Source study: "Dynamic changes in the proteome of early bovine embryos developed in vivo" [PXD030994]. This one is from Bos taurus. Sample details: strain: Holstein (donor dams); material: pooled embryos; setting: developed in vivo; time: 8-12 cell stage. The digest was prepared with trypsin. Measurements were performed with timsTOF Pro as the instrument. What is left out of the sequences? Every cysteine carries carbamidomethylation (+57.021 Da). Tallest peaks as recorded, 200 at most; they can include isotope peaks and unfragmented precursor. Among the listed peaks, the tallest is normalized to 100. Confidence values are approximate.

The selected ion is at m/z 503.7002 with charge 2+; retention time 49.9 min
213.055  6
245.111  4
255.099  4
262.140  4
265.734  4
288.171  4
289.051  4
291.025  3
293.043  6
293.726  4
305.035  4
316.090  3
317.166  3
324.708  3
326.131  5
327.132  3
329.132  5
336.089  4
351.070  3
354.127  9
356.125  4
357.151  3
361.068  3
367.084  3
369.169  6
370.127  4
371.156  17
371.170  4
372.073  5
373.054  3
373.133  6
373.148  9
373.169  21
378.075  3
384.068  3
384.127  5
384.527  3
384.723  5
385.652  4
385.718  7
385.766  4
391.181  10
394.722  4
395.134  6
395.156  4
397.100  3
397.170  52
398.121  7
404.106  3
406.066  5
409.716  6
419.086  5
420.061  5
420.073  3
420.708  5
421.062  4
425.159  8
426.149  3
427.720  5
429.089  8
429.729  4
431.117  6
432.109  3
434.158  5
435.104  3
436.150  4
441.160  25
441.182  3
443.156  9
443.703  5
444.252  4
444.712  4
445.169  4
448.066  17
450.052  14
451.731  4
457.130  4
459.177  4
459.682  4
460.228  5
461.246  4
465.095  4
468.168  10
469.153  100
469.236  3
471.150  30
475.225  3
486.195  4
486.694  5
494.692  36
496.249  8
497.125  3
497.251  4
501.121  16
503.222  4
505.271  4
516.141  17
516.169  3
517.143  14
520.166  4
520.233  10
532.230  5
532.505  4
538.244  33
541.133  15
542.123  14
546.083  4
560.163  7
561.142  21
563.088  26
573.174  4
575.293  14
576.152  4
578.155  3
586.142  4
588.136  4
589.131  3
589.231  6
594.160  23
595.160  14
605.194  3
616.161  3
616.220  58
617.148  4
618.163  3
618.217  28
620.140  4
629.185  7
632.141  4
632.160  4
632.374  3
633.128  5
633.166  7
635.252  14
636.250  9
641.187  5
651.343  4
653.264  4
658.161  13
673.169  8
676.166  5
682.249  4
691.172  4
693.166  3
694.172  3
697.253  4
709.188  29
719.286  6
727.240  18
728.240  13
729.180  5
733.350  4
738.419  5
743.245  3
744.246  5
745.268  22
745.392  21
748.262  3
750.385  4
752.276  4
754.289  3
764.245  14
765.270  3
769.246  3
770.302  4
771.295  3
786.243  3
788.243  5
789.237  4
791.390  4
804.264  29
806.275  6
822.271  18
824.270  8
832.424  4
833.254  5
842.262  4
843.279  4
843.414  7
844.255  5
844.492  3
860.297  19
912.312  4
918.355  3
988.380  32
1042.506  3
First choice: NEEGGEEDK (confidence 95%)
Theoretical neutral mass: 1005.3887 Da | Precursor mass error: -2.8 ppm | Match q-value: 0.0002 | Organism: Bos taurus | Order not shown by the fragments: N1-E3
Fragment assignments: 245.111: y2-NH3+ | 262.140: y2+ | 373.133: b3+ | 373.148: y7-H2O++ | 373.169: y3-H2O+ | 391.181: y3+ | 494.692: precursor-H2O++ | 520.233: y4+ | 616.220: b6+ | 727.240: b7-H2O+ | 728.240: b7-H2O+ iso1 | 745.268: b7+ | 843.279: b8-NH3+ | 860.297: b8+